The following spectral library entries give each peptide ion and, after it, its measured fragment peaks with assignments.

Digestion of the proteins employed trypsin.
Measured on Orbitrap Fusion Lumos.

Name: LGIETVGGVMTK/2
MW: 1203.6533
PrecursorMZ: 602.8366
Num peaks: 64
110.072 77
120.081 317
129.103 303 y1-H2O+
130.065 47
130.087 94 y1-NH3+
136.076 222
143.118 77 a2+
147.113 186 y1+
157.134 83
169.098 66
169.134 63
171.113 109 b2+
173.129 60
175.087 54
175.120 196
185.129 53
185.165 48
197.129 145
199.181 49
201.124 141
212.104 47
213.088 47
215.140 102
217.137 45
225.124 40
229.119 55
235.108 999
242.187 100
243.135 84
244.094 67
248.161 68 y2+
249.124 52
263.104 346
270.146 54
275.209 142
277.120 69
284.199 44 b3+
300.158 42 int GIE
310.214 89
312.156 86
358.163 44
379.203 102 y3+
388.294 109
392.147 161
425.240 63
438.310 45
542.296 68
558.301 90
584.317 69
584.415 518
585.300 148
592.314 256 y6+
691.382 139 y7+
699.438 125
718.370 41
759.348 51
792.429 236 y8+
812.523 184
874.513 156
903.458 102 y9-H2O+
921.471 253 y9+
941.565 182
976.470 40
1091.572 121 y11+
Conf.: very strong

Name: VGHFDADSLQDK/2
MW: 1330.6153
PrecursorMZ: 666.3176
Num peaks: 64
120.081 150 imm. F
129.094 106
129.102 999 a2+
130.086 254 y1-NH3+
131.119 100
136.076 247
147.113 556 y1+
157.096 93 b2+
159.113 117
171.096 93
171.113 143
173.129 145 int SL-CO
175.119 388
178.305 306
181.062 113
183.892 94
186.127 96
187.143 92
193.096 117
195.088 220 int GH
201.123 117 int SL
212.105 106
234.146 102
235.145 94
240.135 112
244.093 176 int QD
244.129 111 y2-H2O+
244.165 103
245.055 106
258.145 202
262.086 112
262.141 501 y2+
276.151 112
285.136 197 int HF
294.157 878 b3+
305.452 113
338.183 354
359.030 366
372.191 112 y3-H2O+
373.175 316 y3-NH3+
375.077 95
382.145 102
390.199 220 y3+
441.221 115 b4+
463.725 120
588.270 547 y10++
590.314 316 y5+
616.783 227 y11++
643.264 128
705.347 171 y6+
742.322 146 b7+
776.378 210 y7+
811.356 146
829.360 162 b8+
845.431 278
879.393 129
891.411 527 y8+
892.403 270
924.419 170 b9-H2O+
942.436 153 b9+
960.480 155
1016.443 123
1038.472 689 y9+
1090.527 160
Conf.: very strong